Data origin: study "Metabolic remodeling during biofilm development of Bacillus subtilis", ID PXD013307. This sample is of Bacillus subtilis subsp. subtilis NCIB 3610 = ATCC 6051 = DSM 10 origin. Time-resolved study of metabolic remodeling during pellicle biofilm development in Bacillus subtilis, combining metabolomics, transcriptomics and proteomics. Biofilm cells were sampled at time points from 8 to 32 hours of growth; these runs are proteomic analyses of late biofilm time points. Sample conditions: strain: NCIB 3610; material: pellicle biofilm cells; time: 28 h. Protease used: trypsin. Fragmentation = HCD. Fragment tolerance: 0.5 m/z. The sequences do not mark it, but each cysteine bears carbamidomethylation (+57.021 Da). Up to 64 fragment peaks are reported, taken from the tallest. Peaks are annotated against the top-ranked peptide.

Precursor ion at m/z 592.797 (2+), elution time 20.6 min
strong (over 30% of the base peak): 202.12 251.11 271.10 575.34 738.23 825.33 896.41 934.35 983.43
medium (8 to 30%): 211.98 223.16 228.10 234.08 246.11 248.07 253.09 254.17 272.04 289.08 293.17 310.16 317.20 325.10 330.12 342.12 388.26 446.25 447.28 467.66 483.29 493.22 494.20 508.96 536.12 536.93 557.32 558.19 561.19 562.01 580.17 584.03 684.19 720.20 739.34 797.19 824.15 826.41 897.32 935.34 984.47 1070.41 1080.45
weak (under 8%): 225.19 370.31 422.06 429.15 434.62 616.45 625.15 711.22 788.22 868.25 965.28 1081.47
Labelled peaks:
- 310.16: y2
- 684.19: y5
- 797.19: y6
- 934.35: y7
- 467.66: y7^2+
- 251.11: b2
- 388.26: b3
- 616.45: b5
- 293.17: y2-NH3
- 370.31: b3-H2O
- 483.29: b4-H2O
- 223.16: a2
- 584.03: parent-H2O^2+
- 935.34: y7 isotope
Candidate: LHHIDQMYK, probability 99%
Modifications: none
Formula: C53H81N15O14S
Explained intensity: 20%
Bonds covered: 5 of 8
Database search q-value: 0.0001
From protein: Polyketide synthase PksR (pksR, O31784)
Order not fixed by the main ion series: L1-H2, Q6-M7, Y8-K9